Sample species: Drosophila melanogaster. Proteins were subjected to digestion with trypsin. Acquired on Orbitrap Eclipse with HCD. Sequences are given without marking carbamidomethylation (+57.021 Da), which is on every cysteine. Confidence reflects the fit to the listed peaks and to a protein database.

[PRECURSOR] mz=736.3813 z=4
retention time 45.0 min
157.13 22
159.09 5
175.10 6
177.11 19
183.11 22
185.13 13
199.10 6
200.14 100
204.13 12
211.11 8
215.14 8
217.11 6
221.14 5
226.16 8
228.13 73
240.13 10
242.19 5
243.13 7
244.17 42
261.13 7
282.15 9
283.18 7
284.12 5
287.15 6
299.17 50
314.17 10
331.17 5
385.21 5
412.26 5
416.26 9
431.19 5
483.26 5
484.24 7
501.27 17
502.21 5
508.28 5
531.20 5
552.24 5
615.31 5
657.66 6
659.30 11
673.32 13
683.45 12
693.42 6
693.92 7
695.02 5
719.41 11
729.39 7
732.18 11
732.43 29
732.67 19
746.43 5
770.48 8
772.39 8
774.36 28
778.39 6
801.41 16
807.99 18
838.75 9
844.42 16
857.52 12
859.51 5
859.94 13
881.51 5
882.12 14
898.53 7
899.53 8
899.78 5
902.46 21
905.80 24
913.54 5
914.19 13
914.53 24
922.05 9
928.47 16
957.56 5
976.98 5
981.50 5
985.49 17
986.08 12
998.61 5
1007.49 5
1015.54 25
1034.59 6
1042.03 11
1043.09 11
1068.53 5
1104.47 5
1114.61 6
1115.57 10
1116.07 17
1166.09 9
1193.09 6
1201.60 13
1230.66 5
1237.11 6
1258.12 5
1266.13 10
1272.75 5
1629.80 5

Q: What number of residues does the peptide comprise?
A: Peptide length = 26 residues.

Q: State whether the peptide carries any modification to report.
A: No, none to report.

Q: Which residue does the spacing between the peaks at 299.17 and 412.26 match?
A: The gap equals 113.09 and corresponds to leucine or isoleucine (L/I), which has a residue mass of 113.08.

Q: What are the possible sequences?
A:
1) NLAIEATFINHNFSQQVLKTGDQEPK 0.99

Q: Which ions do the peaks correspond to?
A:
m/z 244.17: y2
m/z 501.27: y4
m/z 673.32: y6
m/z 774.36: y7
m/z 902.46: y8
m/z 1015.54: y9
m/z 508.28: y9++
m/z 1114.61: y10
m/z 729.39: y13++
m/z 859.94: y15++
m/z 928.47: y16++
m/z 985.49: y17++
m/z 1042.03: y18++
m/z 695.02: y18+++
m/z 1115.57: y19++
m/z 1166.09: y20++
m/z 801.41: y21+++
m/z 1266.13: y22++
m/z 844.42: y22+++
m/z 882.12: y23+++
m/z 905.80: y24+++
m/z 228.13: b2
m/z 299.17: b3
m/z 412.26: b4
m/z 226.16: y2-H2O
m/z 483.26: y4-H2O
m/z 484.24: y4-NH3
m/z 976.98: y17-NH3++
m/z 1193.09: y21-NH3++
m/z 211.11: b2-NH3
m/z 282.15: b3-NH3
m/z 200.14: a2
m/z 157.13: internal LA-CO
m/z 185.13: internal LA
m/z 215.14: internal IE-CO
m/z 242.19: internal LK
m/z 243.13: internal IE
m/z 314.17: internal AIE
m/z 385.21: internal AIEA
m/z 1116.07: y19++ M+1

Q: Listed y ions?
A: y2, y4, y6, y7, y8, y9, y10, y13, y15, y16, y17, y18, y19, y20, y21, y22, y23 and y24.